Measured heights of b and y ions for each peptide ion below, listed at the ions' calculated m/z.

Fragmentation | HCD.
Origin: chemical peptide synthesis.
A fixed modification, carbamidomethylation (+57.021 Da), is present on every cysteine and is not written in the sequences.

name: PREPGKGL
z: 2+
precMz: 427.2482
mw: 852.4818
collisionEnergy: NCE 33
msms:
- [756.436, 5, "y7"]
- [722.394, 9, "b7"]
- [665.373, 58, "b6"]
- [600.335, 1, "y6"]
- [537.278, 100, "b5"]
- [480.257, 7, "b4"]
- [471.293, 9, "y5"]
- [383.204, 36, "b3"]
- [378.722, 1, "y7 2+"]
- [374.240, 3, "y4"]
- [361.701, 62, "b7 2+"]
- [333.190, 41, "b6 2+"]
- [317.218, 8, "y3"]
- [269.143, 2, "b5 2+"]
- [254.161, 31, "b2"]
- [240.632, 3, "b4 2+"]
- [189.123, 36, "y2"]
- [132.102, 23, "y1"]

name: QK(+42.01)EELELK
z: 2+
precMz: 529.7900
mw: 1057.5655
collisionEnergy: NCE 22
msms:
- [930.514, 5, "y7"]
- [912.467, 6, "b7"]
- [799.383, 20, "b6"]
- [760.409, 100, "y6"]
- [670.341, 4, "b5"]
- [631.366, 45, "y5"]
- [557.257, 4, "b4"]
- [502.324, 47, "y4"]
- [465.761, 6, "y7 2+"]
- [428.214, 3, "b3"]
- [389.239, 49, "y3"]
- [299.171, 21, "b2"]
- [260.197, 77, "y2"]
- [147.113, 33, "y1"]

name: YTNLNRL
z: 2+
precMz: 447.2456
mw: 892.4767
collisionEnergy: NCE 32
msms:
- [730.421, 63, "y6"]
- [629.373, 100, "y5"]
- [515.330, 25, "y4"]
- [402.246, 18, "y3"]
- [379.161, 1, "b3"]
- [288.203, 4, "y2"]
- [265.118, 11, "b2"]

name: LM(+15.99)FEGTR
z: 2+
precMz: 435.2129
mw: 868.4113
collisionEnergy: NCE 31
msms:
- [756.334, 18, "y6"]
- [609.299, 100, "y5"]
- [462.231, 17, "y4"]
- [408.195, 2, "b3"]
- [378.671, 5, "y6 2+"]
- [333.188, 20, "y3"]
- [261.127, 16, "b2"]
- [175.119, 7, "y1"]

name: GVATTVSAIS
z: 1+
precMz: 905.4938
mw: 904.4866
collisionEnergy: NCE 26
msms:
- [800.451, 67, "b9"]
- [749.404, 3, "y8"]
- [687.367, 100, "b8"]
- [678.367, 5, "y7"]
- [616.330, 38, "b7"]
- [577.319, 10, "y6"]
- [529.298, 95, "b6"]
- [430.230, 59, "b5"]
- [377.203, 8, "y4"]
- [329.182, 36, "b4"]
- [228.134, 15, "b3"]
- [219.134, 5, "y2"]
- [157.097, 5, "b2"]

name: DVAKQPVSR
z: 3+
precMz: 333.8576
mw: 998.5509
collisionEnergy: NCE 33
msms:
- [586.331, 33, "y5"]
- [542.293, 6, "b5"]
- [458.272, 100, "y4"]
- [361.219, 22, "y3"]
- [262.151, 50, "y2"]
- [229.640, 8, "y4 2+"]
- [215.103, 12, "b2"]
- [175.119, 34, "y1"]

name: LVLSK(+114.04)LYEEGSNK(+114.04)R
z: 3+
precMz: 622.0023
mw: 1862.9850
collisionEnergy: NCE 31
msms:
- [1209.586, 40, "y9"]
- [1096.502, 67, "y8"]
- [1060.604, 4, "b8"]
- [933.438, 59, "y7"]
- [875.958, 20, "y13 2+"]
- [826.424, 100, "y12 2+"]
- [804.396, 59, "y6"]
- [769.882, 68, "y11 2+"]
- [768.498, 8, "b6"]
- [726.365, 27, "y10 2+"]
- [675.353, 81, "y5"]
- [655.414, 5, "b5"]
- [618.332, 21, "y4"]
- [605.297, 6, "y9 2+"]
- [531.300, 12, "y3"]
- [530.805, 5, "b8 2+"]
- [467.223, 3, "y7 2+"]
- [417.257, 7, "y2"]
- [338.180, 4, "y5 2+"]
- [326.244, 7, "b3"]
- [309.670, 4, "y4 2+"]
- [213.160, 94, "b2"]
- [175.119, 15, "y1"]

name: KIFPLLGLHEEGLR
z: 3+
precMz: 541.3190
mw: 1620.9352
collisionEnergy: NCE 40
msms:
- [1233.695, 10, "y11"]
- [1136.642, 28, "y10"]
- [1023.558, 64, "y9"]
- [910.474, 100, "y8"]
- [853.453, 18, "y7"]
- [769.497, 3, "b7"]
- [740.369, 72, "y6"]
- [690.885, 10, "y12 2+"]
- [617.351, 59, "y11 2+"]
- [603.310, 59, "y5"]
- [599.392, 5, "b5"]
- [568.825, 26, "y10 2+"]
- [512.283, 56, "y9 2+"]
- [474.267, 41, "y4"]
- [455.741, 31, "y8 2+"]
- [427.230, 8, "y7 2+"]
- [389.255, 13, "b3"]
- [370.688, 69, "y6 2+"]
- [345.224, 49, "y3"]
- [288.203, 5, "y2"]
- [242.186, 15, "b2"]
- [175.119, 54, "y1"]

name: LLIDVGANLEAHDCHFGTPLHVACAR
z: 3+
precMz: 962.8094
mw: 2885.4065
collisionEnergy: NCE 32
msms:
- [1777.801, 2, "y15"]
- [1640.742, 3, "y14"]
- [1525.715, 8, "y13"]
- [1365.684, 5, "y12"]
- [1330.626, 14, "y24 2+"]
- [1274.084, 22, "y23 2+"]
- [1228.625, 17, "y11"]
- [1216.571, 17, "y22 2+"]
- [1167.037, 46, "y21 2+"]
- [1138.526, 9, "y20 2+"]
- [1103.007, 11, "y19 2+"]
- [1087.539, 2, "b20 2+"]
- [1081.557, 28, "y10"]
- [1045.986, 8, "y18 2+"]
- [1024.536, 6, "y9"]
- [989.444, 11, "y17 2+"]
- [924.923, 20, "y16 2+"]
- [923.488, 47, "y8"]
- [909.540, 1, "b9"]
- [903.436, 3, "b16 2+"]
- [889.404, 19, "y15 2+"]
- [829.901, 2, "b15 2+"]
- [826.435, 2, "y7"]
- [820.875, 6, "y14 2+"]
- [796.456, 1, "b8"]
- [763.361, 7, "y13 2+"]
- [713.351, 18, "y6"]
- [683.346, 4, "y12 2+"]
- [614.816, 3, "y11 2+"]
- [611.376, 1, "b6"]
- [576.292, 15, "y5"]
- [554.355, 3, "b5"]
- [477.224, 25, "y4"]
- [462.248, 6, "y8 2+"]
- [455.286, 33, "b4"]
- [406.187, 7, "y3"]
- [357.179, 7, "y6 2+"]
- [340.259, 7, "b3"]
- [246.156, 4, "y2"]
- [227.175, 100, "b2"]
- [175.119, 11, "y1"]

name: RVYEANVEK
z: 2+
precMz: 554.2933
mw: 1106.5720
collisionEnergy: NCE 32
msms:
- [961.474, 48, "b8"]
- [951.478, 3, "y8"]
- [852.410, 3, "y7"]
- [832.431, 45, "b7"]
- [733.363, 100, "b6"]
- [619.320, 27, "b5"]
- [560.304, 4, "y5"]
- [548.283, 23, "b4"]
- [489.267, 2, "y4"]
- [419.240, 5, "b3"]
- [416.719, 4, "b7 2+"]
- [375.224, 7, "y3"]
- [367.185, 5, "b6 2+"]
- [310.164, 4, "b5 2+"]
- [276.155, 23, "y2"]
- [256.177, 2, "b2"]
- [147.113, 36, "y1"]

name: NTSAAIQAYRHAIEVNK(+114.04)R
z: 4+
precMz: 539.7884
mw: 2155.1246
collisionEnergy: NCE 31
msms:
- [943.532, 7, "y7"]
- [927.508, 5, "y15 2+"]
- [891.990, 24, "y14 2+"]
- [872.495, 15, "y6"]
- [856.471, 35, "y13 2+"]
- [799.929, 99, "y12 2+"]
- [759.411, 49, "y5"]
- [735.900, 63, "y11 2+"]
- [700.381, 31, "y10 2+"]
- [681.368, 22, "y17 3+"]
- [647.685, 100, "y16 3+"]
- [630.368, 29, "y4"]
- [618.850, 6, "y9 2+"]
- [618.675, 61, "y15 3+"]
- [607.307, 4, "b11 2+"]
- [594.996, 52, "y14 3+"]
- [571.317, 31, "y13 3+"]
- [540.799, 5, "y8 2+"]
- [533.622, 20, "y12 3+"]
- [531.300, 38, "y3"]
- [490.936, 2, "y11 3+"]
- [436.751, 3, "y6 2+"]
- [417.257, 7, "y2"]
- [315.688, 4, "y4 2+"]
- [216.098, 35, "b2"]
- [175.119, 7, "y1"]

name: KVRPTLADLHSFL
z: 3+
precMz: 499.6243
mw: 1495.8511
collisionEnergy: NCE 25
msms:
- [994.604, 8, "b9"]
- [802.409, 25, "y7"]
- [731.372, 25, "y6"]
- [684.885, 75, "y12 2+"]
- [683.385, 37, "b12 2+"]
- [635.351, 21, "y11 2+"]
- [616.345, 29, "y5"]
- [609.851, 100, "b11 2+"]
- [566.335, 87, "b10 2+"]
- [503.261, 8, "y4"]
- [497.806, 17, "b9 2+"]
- [441.264, 92, "b8 2+"]
- [401.708, 12, "y7 2+"]
- [383.750, 21, "b7 2+"]
- [366.202, 21, "y3"]
- [348.232, 29, "b6 2+"]
- [279.170, 75, "y2"]
- [228.171, 8, "b2"]
- [132.102, 54, "y1"]

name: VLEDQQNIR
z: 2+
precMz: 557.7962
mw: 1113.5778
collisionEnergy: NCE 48
msms:
- [1015.517, 8, "y8"]
- [902.433, 26, "y7"]
- [773.390, 22, "y6"]
- [658.363, 49, "y5"]
- [530.305, 18, "y4"]
- [402.246, 20, "y3"]
- [288.203, 11, "y2"]
- [213.160, 16, "b2"]
- [175.119, 100, "y1"]